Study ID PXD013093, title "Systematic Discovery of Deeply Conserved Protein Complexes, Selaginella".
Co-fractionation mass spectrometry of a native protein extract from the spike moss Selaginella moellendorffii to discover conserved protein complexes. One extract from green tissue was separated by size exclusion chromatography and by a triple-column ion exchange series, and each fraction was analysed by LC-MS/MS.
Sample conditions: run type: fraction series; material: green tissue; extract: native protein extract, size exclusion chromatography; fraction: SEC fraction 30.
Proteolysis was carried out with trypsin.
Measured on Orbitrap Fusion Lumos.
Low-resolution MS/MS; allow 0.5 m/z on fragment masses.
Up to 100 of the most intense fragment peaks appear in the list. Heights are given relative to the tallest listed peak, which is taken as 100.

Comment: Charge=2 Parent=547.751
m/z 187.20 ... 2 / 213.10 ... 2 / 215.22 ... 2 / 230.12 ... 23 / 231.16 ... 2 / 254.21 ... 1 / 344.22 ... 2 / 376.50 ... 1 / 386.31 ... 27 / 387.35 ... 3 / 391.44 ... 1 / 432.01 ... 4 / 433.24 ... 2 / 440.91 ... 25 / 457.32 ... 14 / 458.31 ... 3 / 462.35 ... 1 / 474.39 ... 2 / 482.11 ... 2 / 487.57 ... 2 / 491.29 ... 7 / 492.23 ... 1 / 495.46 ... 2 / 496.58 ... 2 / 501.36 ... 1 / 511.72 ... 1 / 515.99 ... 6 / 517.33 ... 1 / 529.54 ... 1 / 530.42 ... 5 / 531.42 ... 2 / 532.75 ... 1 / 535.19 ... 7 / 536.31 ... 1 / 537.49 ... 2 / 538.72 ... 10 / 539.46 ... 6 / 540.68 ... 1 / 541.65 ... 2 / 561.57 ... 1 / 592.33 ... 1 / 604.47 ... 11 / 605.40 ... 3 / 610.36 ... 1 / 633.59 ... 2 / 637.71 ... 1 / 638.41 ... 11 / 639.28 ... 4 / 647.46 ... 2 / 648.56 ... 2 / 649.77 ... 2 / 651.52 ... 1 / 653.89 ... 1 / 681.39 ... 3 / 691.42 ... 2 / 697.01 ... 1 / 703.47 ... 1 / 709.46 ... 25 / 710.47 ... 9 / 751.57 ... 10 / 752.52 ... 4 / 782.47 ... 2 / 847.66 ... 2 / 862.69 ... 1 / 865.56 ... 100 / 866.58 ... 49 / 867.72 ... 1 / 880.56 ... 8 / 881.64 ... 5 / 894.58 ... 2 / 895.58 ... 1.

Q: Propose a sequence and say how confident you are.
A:
  DVEM(ox)FARPN, 99%

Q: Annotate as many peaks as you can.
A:
215.22: b(2)
230.12: y(2)
386.31: y(3)
387.35: y(3) M+1
440.91: y(7)++
457.32: y(4)
458.31: y(4) M+1
491.29: b(4)
492.23: b(4) M+1
538.72: precursor-H2O++
604.47: y(5)
605.40: y(5) M+1
638.41: b(5)
639.28: b(5) M+1
681.39: a(6)
709.46: b(6)
710.47: b(6) M+1
751.57: y(6)
752.52: y(6) M+1
865.56: b(7)
866.58: b(7) M+1
880.56: y(7)
881.64: y(7) M+1